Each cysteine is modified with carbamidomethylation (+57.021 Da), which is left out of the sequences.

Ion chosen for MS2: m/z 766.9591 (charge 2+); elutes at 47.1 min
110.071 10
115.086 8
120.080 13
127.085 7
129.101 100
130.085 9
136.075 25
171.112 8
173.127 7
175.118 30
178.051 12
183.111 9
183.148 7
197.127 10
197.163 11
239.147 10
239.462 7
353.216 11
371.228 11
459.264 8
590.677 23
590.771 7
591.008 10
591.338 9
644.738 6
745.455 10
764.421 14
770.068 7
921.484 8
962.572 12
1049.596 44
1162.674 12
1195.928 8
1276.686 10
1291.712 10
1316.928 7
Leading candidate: KLEISGVGYRVLAK
Certainty: strong
Also possible: none found
Theoretical neutral mass: 1531.9086 Da; Intensity explained: 46%; Backbone bonds with an ion: 4 of 13; Precursor neutral mass: 1531.904 Da; Residues whose order the peaks leave open: K1-L2, G6-K14
Identified fragments:
y1-H2O: 129.101
y10: 1049.596
imm. Y: 136.075
y9: 962.572
y11: 1162.674
b3: 371.228
b3-H2O: 353.216
y12: 1291.712
y1-NH3: 130.085

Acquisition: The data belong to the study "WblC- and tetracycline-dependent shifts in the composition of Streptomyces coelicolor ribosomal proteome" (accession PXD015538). Taxonomy: Streptomyces coelicolor A3(2). Experimental condition: strain: A3(2); material: 70S ribosome fraction; genotype: wblC deletion mutant; treatment: tetracycline; dose: 0.25 µg/ml; time: 2 h. Cleavage enzyme: trypsin. Mass spectrometer Q Exactive, fragmentation HCD.